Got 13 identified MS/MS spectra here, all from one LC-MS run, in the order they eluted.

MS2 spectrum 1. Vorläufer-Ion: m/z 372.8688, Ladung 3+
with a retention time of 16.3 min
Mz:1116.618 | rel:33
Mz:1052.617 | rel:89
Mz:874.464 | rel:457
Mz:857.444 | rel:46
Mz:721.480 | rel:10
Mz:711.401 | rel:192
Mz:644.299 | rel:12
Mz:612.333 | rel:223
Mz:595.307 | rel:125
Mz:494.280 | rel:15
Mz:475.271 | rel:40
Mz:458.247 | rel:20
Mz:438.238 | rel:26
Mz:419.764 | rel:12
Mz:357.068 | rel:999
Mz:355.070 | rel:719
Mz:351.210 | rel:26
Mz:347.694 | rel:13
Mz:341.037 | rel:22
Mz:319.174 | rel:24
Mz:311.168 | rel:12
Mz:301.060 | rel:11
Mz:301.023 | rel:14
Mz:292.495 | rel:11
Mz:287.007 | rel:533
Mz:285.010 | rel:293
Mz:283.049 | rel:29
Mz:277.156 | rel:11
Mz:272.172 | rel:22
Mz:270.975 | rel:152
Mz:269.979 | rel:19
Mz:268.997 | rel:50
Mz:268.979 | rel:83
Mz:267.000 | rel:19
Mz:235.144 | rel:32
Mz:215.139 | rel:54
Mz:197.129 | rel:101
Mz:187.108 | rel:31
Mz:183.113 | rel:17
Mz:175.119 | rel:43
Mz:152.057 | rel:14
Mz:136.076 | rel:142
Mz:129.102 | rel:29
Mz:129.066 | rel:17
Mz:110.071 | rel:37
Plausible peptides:
1) EIYVHRSGR (confidence 99%)
Calculated mass: 1115.5836 Da | Backbone bonds with an ion: 7 of 8
Marked peaks: 110.07 is immonium H, 136.08 is immonium Y, 175.12 is y1, 215.14 is a2, 319.17 is y3, 347.69 is y6-NH3++, 458.25 is y4-NH3, 475.27 is y4, 494.28 is y8++, 595.31 is y5-NH3, 612.33 is y5, 711.40 is y6, 857.44 is y7-NH3, 874.46 is y7

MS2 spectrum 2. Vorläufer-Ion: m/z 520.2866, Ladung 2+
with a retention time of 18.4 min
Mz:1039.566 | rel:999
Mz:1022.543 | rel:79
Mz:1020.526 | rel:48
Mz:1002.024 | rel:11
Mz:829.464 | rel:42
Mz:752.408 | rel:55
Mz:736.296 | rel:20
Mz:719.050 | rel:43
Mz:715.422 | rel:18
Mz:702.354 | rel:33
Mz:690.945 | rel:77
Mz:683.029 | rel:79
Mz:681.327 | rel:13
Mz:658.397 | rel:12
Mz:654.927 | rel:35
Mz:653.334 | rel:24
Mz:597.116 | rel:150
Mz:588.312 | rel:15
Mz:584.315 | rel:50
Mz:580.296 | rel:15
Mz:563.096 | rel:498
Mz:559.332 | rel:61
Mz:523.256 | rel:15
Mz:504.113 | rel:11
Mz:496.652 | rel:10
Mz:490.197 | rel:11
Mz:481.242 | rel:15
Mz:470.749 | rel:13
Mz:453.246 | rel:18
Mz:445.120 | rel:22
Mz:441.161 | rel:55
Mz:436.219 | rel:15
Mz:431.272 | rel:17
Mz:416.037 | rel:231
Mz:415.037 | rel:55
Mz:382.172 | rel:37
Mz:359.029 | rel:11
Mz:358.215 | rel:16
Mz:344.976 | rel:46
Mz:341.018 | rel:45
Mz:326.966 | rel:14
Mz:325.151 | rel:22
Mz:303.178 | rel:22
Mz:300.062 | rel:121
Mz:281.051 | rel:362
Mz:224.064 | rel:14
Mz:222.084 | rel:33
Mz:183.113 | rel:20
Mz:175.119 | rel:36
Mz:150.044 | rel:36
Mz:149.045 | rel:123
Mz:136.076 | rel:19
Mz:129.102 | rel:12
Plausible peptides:
1) [Gln->pyro-Glu]-QVNGVQKQR (confidence 90%)
Calculated mass: 1038.5570 Da | Backbone bonds with an ion: 7 of 8
Marked peaks: 175.12 is y1, 183.11 is a2, 303.18 is y2, 325.15 is b3, 358.22 is y6++, 382.17 is b4, 431.27 is y3, 453.25 is a5, 481.24 is b5, 559.33 is y4, 658.40 is y5, 715.42 is y6, 829.46 is y7, 1039.57 is p

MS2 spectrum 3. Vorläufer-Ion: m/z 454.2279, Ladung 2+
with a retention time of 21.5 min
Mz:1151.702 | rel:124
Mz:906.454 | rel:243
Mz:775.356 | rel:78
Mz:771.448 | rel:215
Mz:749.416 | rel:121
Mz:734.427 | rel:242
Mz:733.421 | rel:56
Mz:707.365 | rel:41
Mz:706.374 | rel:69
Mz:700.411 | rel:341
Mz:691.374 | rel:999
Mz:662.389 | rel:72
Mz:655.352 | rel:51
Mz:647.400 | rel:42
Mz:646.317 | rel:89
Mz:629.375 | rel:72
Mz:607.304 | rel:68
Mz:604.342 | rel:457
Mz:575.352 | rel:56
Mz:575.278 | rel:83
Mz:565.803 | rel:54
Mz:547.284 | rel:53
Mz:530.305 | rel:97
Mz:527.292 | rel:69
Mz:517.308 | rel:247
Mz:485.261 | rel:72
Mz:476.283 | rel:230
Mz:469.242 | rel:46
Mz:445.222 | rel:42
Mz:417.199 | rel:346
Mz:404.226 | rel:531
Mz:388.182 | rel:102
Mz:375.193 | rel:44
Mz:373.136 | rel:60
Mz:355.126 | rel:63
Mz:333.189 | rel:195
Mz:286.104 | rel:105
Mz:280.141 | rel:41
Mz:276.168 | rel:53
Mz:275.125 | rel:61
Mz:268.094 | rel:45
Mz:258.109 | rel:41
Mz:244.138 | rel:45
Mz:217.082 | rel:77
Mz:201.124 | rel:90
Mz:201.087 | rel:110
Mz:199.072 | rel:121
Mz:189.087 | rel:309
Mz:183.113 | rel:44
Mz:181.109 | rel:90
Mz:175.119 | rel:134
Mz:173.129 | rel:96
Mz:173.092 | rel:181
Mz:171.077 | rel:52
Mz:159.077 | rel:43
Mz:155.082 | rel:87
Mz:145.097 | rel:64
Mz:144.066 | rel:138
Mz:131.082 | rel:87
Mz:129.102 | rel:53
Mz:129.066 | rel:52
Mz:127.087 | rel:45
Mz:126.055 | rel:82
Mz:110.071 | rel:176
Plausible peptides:
1) DTSSLAGTR (confidence 99%)
Calculated mass: 906.4407 Da | Backbone bonds with an ion: 7 of 8
Marked peaks: 129.07 is AG internal, 131.08 is GT-CO internal, 159.08 is GT internal, 173.13 is SL-CO internal, 175.12 is y1, 183.11 is SL-H2O internal, 189.09 is a2, 199.07 is b2-H2O, 201.12 is SL internal, 217.08 is b2, 276.17 is y2, 286.10 is b3-H2O, 333.19 is y3, 373.14 is b4-H2O, 404.23 is y4, 445.22 is p-H2O++, 517.31 is y5, 604.34 is y6, 691.37 is y7
Probably co-isolated: HAAVGQLGR [z=2] - 280.14 is b3, 530.31 is y5, 629.38 is y6, 700.41 is y7, 771.45 is y8

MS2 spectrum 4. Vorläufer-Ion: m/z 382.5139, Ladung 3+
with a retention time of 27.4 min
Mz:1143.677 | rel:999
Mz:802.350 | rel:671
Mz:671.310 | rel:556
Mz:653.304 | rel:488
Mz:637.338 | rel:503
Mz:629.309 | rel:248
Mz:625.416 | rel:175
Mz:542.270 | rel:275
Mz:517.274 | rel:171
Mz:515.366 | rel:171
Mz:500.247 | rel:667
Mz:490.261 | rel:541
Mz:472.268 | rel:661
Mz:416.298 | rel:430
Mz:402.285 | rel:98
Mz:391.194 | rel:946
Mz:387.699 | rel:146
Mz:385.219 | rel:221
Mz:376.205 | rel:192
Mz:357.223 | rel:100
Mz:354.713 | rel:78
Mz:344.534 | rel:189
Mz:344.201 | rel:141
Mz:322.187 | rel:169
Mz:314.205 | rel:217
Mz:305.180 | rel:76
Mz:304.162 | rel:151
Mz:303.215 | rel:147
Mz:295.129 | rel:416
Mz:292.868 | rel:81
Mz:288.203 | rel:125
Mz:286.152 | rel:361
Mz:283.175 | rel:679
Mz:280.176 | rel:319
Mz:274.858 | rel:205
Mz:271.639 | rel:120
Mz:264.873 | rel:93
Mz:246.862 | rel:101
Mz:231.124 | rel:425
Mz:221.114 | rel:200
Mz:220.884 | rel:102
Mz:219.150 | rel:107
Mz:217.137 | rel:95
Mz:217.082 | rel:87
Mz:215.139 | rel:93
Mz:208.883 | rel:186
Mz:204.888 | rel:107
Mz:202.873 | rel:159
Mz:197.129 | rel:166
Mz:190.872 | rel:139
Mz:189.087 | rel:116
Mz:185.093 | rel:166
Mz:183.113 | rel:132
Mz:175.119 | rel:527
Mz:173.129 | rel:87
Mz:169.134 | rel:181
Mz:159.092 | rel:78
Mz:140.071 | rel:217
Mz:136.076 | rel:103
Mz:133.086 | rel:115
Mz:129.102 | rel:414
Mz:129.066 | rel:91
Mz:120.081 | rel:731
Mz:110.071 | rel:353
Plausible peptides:
1) ETLMETHER (confidence 99%)
Calculated mass: 1144.5183 Da | Backbone bonds with an ion: 6 of 8
Marked peaks: 110.07 is immonium H, 175.12 is y1, 221.11 is y3++, 271.64 is y4++, 286.15 is y2-H2O, 304.16 is y2, 542.27 is y4, 653.30 is y5-H2O, 671.31 is y5, 802.35 is y6
Probably co-isolated: REVDQVKRL [z=3] - 288.20 is y2, 385.22 is b3, 416.30 is y3, 500.25 is b4, 515.37 is y4

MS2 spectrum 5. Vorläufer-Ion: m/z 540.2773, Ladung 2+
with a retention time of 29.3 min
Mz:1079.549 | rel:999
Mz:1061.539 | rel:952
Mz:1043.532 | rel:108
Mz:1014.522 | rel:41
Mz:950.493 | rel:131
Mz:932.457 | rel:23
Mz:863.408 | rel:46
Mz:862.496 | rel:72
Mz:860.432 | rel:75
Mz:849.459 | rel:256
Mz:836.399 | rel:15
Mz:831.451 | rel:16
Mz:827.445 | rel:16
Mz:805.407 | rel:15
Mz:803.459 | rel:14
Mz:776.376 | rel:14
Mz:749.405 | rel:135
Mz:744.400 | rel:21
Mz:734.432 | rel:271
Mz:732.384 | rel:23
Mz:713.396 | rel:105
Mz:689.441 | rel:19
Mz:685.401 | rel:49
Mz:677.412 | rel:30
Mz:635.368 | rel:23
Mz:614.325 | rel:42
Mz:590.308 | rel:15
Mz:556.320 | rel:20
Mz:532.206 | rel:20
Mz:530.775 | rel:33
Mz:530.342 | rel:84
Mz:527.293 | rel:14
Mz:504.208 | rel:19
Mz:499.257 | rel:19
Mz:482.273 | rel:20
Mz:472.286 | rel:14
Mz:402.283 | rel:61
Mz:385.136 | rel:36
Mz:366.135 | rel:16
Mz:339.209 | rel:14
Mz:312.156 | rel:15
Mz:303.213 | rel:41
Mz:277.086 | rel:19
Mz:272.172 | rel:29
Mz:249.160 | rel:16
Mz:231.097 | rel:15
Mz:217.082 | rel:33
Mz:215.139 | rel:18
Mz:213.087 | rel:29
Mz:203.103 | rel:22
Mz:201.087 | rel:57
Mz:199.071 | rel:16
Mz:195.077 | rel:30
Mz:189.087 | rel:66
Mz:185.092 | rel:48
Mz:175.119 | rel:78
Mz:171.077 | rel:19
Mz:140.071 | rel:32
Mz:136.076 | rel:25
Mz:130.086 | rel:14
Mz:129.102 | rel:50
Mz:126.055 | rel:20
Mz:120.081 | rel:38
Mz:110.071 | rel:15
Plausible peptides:
1) ETDGFQVKR (confidence 99%)
Calculated mass: 1078.5407 Da | Backbone bonds with an ion: 7 of 8
Marked peaks: 120.08 is immonium F, 175.12 is y1, 203.10 is a2, 213.09 is b2-H2O, 231.10 is b2, 303.21 is y2, 339.21 is y5++, 385.14 is b4-H2O, 402.28 is y3, 530.34 is y4, 532.21 is b5-H2O, 677.41 is y5, 734.43 is y6, 831.45 is y7-H2O, 849.46 is y7, 1079.55 is p

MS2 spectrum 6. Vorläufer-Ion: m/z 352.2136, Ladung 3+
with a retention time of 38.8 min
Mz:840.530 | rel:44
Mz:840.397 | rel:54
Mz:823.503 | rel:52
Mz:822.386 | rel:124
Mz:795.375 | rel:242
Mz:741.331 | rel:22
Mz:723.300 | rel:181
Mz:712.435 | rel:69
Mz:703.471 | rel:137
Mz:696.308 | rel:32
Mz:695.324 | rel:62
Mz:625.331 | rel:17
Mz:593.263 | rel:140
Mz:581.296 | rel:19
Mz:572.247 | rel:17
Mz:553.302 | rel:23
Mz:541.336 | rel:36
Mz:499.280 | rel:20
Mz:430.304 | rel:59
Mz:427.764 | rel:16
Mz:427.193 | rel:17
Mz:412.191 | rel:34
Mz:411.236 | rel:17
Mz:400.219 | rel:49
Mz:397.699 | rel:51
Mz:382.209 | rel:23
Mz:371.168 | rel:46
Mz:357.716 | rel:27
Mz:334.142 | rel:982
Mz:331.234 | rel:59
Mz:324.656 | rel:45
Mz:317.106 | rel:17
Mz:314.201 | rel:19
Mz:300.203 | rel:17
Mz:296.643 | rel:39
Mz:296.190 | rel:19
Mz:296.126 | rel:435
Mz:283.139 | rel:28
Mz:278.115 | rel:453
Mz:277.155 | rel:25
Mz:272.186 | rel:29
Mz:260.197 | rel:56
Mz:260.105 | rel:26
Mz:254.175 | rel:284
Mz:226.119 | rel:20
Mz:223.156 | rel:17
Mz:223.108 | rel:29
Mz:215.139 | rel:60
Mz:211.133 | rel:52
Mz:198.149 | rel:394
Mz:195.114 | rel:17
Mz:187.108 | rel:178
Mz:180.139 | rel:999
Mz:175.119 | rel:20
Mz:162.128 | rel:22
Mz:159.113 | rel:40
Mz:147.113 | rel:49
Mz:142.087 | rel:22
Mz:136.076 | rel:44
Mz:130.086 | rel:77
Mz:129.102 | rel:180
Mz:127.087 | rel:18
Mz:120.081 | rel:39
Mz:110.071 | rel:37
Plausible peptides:
1) DVKGPQVALK (confidence 90%)
Calculated mass: 1053.6182 Da | Backbone bonds with an ion: 7 of 9
Marked peaks: 129.10 is y1-H2O, 130.09 is y1-NH3, 147.11 is y1, 187.11 is a2, 260.20 is y2, 331.23 is y3, 382.21 is b4-H2O, 400.22 is b4, 430.30 is y4, 541.34 is y5-NH3, 625.33 is b6, 712.44 is y7, 823.50 is y8-NH3, 840.53 is y8

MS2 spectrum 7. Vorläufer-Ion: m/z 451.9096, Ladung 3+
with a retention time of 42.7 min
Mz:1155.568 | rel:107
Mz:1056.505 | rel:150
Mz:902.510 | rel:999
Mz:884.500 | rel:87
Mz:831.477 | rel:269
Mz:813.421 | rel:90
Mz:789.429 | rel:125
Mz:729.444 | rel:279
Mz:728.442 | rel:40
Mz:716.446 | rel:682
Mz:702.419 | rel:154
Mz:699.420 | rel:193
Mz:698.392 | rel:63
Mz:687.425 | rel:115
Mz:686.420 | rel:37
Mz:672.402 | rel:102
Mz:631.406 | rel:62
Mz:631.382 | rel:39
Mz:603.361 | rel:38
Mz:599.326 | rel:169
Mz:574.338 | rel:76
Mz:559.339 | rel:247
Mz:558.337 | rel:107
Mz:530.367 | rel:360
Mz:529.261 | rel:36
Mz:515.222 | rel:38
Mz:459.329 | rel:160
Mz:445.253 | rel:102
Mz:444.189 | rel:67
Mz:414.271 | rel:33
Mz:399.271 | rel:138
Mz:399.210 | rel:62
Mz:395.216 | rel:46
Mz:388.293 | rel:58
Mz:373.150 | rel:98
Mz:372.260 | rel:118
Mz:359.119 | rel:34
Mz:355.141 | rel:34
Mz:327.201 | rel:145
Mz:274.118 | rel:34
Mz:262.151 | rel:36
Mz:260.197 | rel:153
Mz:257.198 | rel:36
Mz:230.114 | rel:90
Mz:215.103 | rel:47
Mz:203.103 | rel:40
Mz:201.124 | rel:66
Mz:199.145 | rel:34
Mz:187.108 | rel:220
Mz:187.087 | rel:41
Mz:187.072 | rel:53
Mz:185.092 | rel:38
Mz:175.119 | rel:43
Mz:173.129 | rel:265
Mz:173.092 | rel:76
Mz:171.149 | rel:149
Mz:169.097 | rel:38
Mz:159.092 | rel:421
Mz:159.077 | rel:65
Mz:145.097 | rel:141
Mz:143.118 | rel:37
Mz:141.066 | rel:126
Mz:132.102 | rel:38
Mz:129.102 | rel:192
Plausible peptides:
1) VVVDQDVSLHSR (confidence 90%)
Calculated mass: 1352.7048 Da | Backbone bonds with an ion: 8 of 11
Marked peaks: 171.15 is a2, 175.12 is y1, 199.15 is b2, 262.15 is y2, 399.21 is y3, 599.33 is y5, 698.39 is y6, 813.42 is y7, 1056.51 is y9, 1155.57 is y10
Probably co-isolated: ADWAAKKL [z=2] - 132.10 is y1, 187.07 is b2, 260.20 is y2, 373.15 is b3, 388.29 is y3, 444.19 is b4, 459.33 is y4, 515.22 is b5, 530.37 is y5, 716.45 is y6, 831.48 is y7

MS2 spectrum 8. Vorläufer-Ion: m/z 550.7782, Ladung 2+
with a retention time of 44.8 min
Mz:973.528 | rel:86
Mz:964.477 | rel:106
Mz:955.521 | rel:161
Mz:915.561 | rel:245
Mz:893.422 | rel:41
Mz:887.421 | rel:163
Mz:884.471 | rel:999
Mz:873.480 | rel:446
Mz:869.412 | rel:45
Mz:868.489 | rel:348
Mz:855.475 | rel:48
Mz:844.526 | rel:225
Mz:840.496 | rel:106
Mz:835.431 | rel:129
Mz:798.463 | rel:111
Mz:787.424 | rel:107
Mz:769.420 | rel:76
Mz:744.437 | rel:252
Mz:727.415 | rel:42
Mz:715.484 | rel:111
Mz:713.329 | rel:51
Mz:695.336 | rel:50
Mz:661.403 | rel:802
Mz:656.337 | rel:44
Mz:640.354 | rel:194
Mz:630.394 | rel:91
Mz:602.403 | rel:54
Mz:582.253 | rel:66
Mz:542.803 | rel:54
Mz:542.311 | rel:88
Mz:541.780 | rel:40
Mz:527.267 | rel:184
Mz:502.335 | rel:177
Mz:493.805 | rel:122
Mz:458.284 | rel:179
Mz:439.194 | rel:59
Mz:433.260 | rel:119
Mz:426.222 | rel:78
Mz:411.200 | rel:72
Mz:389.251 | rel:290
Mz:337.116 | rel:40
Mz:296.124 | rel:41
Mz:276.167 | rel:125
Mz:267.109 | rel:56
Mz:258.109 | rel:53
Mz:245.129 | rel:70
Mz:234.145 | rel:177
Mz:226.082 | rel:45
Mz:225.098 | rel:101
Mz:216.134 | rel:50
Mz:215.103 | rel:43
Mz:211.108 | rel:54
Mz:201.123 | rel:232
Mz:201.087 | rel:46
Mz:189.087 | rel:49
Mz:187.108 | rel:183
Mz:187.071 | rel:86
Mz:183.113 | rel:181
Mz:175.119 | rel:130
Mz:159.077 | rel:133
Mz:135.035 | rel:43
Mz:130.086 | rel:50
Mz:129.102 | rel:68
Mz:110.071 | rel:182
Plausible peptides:
1) DTPFLTGHGR (confidence 99%)
Calculated mass: 1099.5411 Da | Backbone bonds with an ion: 7 of 9
Marked peaks: 110.07 is immonium H, 175.12 is y1, 189.09 is a2, 296.12 is b3-H2O, 426.22 is y4, 527.27 is y5, 541.78 is p-H2O++, 640.35 is y6, 769.42 is y7-H2O, 787.42 is y7, 869.41 is b8, 884.47 is y8
Probably co-isolated: DAAEIRLVSK [z=2] - 187.07 is b2, 234.15 is y2, 258.11 is b3, 602.40 is y5, 656.34 is b6, 715.48 is y6, 844.53 is y7, 868.49 is b8, 915.56 is y8, 955.52 is b9

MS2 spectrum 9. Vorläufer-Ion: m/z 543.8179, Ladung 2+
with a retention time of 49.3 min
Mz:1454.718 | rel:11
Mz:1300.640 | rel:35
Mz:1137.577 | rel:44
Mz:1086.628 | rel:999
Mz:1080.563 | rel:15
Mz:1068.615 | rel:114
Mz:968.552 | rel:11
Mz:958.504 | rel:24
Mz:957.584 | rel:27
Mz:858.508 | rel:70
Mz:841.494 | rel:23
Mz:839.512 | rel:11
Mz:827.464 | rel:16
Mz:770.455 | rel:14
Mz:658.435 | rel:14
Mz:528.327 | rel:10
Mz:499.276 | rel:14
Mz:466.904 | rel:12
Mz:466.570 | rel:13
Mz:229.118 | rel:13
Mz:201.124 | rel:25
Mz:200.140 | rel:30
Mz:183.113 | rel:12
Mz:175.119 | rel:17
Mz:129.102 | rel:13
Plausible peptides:
1) EVAELTRLR (confidence 90%)
Calculated mass: 1085.6193 Da | Backbone bonds with an ion: 4 of 8
Marked peaks: 175.12 is y1, 201.12 is a2, 229.12 is b2, 528.33 is y4-NH3, 658.44 is y5, 770.46 is y6-NH3, 841.49 is y7-NH3, 858.51 is y7, 957.58 is y8, 1086.63 is p

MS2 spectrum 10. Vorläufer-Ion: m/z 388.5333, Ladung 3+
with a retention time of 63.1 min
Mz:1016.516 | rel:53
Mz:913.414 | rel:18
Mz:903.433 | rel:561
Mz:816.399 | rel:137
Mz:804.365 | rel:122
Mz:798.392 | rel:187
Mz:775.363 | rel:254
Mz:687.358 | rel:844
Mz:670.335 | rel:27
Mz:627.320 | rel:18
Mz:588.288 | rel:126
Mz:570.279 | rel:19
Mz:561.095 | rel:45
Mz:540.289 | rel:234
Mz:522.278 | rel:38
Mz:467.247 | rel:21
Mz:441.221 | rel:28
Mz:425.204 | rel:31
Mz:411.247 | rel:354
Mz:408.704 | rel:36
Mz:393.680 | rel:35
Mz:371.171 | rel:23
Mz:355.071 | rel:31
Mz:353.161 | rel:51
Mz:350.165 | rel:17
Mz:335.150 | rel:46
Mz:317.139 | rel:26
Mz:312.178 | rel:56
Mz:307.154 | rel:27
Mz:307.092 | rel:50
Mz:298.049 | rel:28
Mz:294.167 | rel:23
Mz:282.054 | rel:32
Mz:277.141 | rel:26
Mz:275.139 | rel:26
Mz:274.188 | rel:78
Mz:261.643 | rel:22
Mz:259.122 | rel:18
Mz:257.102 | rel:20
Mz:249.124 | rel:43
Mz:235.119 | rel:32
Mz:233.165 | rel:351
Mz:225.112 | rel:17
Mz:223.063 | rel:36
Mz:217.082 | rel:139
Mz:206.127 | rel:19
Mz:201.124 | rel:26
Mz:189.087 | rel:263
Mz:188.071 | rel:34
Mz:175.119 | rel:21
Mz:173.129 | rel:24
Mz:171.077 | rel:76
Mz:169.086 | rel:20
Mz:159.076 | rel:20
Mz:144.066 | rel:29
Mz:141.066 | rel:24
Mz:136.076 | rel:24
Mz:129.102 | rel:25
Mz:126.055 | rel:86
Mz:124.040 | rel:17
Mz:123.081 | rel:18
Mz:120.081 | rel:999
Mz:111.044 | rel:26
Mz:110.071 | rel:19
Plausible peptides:
1) FISEFEHRV (confidence 99%)
Calculated mass: 1162.5771 Da | Backbone bonds with an ion: 7 of 8
Marked peaks: 110.07 is immonium H, 120.08 is immonium F, 173.13 is IS-CO internal, 189.09 is SE-CO internal, 201.12 is IS internal, 206.13 is y3++, 217.08 is SE internal, 233.17 is a2, 261.64 is y4-H2O++, 274.19 is y2, 294.17 is HR internal, 408.70 is y6++, 411.25 is y3, 522.28 is y4-H2O, 540.29 is y4, 570.28 is FEHR internal, 670.34 is y5-NH3, 687.36 is y5, 798.39 is y6-H2O, 816.40 is y6, 903.43 is y7, 1016.52 is y8

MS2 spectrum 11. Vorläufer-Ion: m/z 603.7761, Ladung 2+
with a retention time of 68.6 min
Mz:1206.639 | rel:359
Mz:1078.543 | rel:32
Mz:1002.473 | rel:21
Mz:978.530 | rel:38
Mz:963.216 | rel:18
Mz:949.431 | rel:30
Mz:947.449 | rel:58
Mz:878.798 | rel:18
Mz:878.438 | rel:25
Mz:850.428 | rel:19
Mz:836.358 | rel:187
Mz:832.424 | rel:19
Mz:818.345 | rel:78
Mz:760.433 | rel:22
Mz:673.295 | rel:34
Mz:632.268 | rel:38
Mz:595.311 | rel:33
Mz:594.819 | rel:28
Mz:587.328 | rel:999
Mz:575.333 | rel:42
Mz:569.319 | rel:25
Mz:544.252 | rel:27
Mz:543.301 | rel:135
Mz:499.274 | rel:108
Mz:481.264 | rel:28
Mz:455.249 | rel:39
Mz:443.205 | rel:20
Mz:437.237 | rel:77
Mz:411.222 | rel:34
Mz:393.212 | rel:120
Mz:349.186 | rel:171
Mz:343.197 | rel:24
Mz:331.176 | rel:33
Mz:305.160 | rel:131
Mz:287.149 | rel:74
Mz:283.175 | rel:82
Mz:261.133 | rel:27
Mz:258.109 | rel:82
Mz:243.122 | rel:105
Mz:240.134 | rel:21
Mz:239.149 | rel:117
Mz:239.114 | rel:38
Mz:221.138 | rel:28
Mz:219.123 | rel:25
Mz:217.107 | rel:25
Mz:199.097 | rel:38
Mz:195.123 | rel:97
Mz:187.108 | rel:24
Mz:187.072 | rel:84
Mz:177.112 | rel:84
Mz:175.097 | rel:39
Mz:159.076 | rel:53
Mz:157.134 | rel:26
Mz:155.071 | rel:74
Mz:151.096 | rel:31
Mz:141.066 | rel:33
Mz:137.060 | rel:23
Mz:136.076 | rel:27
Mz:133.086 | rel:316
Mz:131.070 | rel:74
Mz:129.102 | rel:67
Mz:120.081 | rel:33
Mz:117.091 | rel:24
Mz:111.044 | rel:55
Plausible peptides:
1) GEAIYETHTW (confidence 90%)
Calculated mass: 1205.5353 Da | Backbone bonds with an ion: 6 of 9
Marked peaks: 136.08 is immonium Y, 159.08 is a2, 187.07 is b2, 258.11 is b3, 443.21 is y3, 544.25 is y4, 673.30 is y5, 818.35 is y6-H2O, 836.36 is y6, 1002.47 is y8-H2O
Probably co-isolated: KEVDNFVDKL [z=2] - 832.42 is b7, 850.43 is y7, 947.45 is b8, 1078.54 is y9

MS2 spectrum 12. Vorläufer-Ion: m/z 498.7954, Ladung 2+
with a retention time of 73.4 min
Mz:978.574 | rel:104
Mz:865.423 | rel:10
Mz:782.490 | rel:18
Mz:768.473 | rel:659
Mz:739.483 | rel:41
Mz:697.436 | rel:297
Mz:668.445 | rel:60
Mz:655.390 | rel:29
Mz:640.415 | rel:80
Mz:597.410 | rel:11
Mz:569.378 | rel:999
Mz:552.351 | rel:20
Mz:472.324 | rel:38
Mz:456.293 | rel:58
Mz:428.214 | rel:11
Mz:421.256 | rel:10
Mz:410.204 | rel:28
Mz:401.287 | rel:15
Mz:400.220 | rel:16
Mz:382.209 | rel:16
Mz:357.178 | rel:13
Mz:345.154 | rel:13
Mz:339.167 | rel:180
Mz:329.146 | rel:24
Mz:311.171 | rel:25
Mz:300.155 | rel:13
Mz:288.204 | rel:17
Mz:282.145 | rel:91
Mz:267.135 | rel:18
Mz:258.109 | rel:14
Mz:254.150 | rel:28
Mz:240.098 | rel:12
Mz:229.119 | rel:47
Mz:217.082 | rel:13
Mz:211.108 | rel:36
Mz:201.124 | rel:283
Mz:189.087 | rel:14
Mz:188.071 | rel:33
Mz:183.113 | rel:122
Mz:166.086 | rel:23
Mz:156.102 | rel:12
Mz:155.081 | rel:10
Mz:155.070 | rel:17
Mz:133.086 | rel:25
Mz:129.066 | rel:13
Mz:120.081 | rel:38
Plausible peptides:
1) EVAGAPALRL (confidence 99%)
Calculated mass: 995.5764 Da | Backbone bonds with an ion: 7 of 9
Marked peaks: 129.07 is AG internal, 201.12 is a2, 211.11 is b2-H2O, 229.12 is b2, 282.15 is b3-H2O, 288.20 is y2, 300.16 is b3, 339.17 is b4-H2O, 357.18 is b4, 400.22 is a5, 401.29 is y3, 410.20 is b5-H2O, 428.21 is b5, 472.32 is y4, 552.35 is y5-NH3, 569.38 is y5, 640.42 is y6, 697.44 is y7, 768.47 is y8

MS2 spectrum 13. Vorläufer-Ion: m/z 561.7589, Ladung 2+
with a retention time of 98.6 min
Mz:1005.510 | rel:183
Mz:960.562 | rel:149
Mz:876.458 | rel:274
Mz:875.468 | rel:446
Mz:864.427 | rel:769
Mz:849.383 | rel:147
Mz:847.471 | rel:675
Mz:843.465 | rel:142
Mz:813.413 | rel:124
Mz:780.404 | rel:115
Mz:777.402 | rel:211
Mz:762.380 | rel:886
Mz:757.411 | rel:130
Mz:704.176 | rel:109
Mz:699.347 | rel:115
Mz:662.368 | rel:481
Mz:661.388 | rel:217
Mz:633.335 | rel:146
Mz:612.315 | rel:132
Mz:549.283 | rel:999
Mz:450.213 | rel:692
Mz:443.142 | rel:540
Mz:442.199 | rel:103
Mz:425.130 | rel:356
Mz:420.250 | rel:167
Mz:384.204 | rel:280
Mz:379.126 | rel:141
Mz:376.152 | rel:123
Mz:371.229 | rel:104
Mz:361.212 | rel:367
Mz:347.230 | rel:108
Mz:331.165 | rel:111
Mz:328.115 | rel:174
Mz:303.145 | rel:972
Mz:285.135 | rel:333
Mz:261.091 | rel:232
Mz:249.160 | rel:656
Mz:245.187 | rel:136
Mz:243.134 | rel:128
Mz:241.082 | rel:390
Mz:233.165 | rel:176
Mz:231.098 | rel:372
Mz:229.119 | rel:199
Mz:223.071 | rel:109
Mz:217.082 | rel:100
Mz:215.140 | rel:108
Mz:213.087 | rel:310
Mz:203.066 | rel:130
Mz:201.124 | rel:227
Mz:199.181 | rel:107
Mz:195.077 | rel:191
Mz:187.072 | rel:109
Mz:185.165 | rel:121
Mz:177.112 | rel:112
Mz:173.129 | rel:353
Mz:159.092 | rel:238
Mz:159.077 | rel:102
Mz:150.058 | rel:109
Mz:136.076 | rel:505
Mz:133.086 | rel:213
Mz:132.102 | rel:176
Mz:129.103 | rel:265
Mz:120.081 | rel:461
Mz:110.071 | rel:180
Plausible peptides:
1) EESDIVFHF (confidence 99%)
Calculated mass: 1121.5029 Da | Backbone bonds with an ion: 6 of 8
Marked peaks: 110.07 is immonium H, 120.08 is immonium F, 231.10 is a2, 241.08 is b2-H2O, 285.14 is y2-H2O, 303.15 is y2, 328.12 is b3-H2O, 384.20 is VFH internal, 443.14 is b4-H2O, 450.21 is y3, 549.28 is y4, 662.37 is y5, 777.40 is y6, 864.43 is y7

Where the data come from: Sampled organism(s): Homo sapiens. The sample: material: primary tumor tissue (colon); clinical group: colorectal adenocarcinoma; extract: HLA class I peptides (W6/32 immunoprecipitation). Digestion enzyme: none used. Source instrument: Orbitrap Ascend.